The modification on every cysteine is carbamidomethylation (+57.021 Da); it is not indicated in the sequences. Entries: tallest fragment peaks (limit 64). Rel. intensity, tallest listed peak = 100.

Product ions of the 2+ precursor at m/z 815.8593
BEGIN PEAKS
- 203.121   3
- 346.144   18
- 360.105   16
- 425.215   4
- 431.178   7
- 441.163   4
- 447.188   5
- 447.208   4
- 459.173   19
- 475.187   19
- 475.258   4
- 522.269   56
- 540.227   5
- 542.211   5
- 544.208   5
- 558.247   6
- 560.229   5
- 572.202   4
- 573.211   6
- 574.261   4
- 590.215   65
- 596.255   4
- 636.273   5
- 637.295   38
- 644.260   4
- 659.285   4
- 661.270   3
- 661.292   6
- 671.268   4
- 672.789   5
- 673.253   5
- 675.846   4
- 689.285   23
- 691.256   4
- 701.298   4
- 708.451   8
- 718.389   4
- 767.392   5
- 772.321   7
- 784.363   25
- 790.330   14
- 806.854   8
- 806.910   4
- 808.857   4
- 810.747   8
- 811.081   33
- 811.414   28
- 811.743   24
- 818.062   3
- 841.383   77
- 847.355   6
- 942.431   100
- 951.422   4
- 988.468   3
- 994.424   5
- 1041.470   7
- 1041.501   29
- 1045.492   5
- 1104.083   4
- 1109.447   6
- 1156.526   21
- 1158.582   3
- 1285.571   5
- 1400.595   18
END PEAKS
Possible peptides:
  MVDEDVTGFDPYSR | 99%
Calculated monoisotopic mass: 1629.6981 Da
Share of listed intensity explained: 70%
Bond coverage: 10 of 13
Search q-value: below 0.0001
Observed mass: 1629.704 Da
Peaks accounted for: 203.121 (a2), 346.144 (b3), 360.105 (internal DED), 425.215 (y3), 447.188 (a4), 459.173 (internal VDED), 475.187 (b4), 522.269 (y4), 572.202 (b5-18), 590.215 (b5), 637.295 (y5), 671.268 (b6-18), 689.285 (b6), 772.321 (b7-18), 784.363 (y6), 790.330 (b7), 806.854 (p-18^2+), 841.383 (y7), 847.355 (b8), 942.431 (y8), 994.424 (b9), 1041.501 (y9), 1109.447 (b10), 1156.526 (y10), 1285.571 (y11), 1400.595 (y12)

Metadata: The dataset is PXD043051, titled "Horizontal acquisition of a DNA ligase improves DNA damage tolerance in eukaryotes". Sample organism: Adineta vaga. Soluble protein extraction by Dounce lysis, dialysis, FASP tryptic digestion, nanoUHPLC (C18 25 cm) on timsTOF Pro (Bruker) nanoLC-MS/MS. The sample: material: whole animal soluble protein extract. The protein sample was treated with trypsin for digestion. Instrument: timsTOF Pro.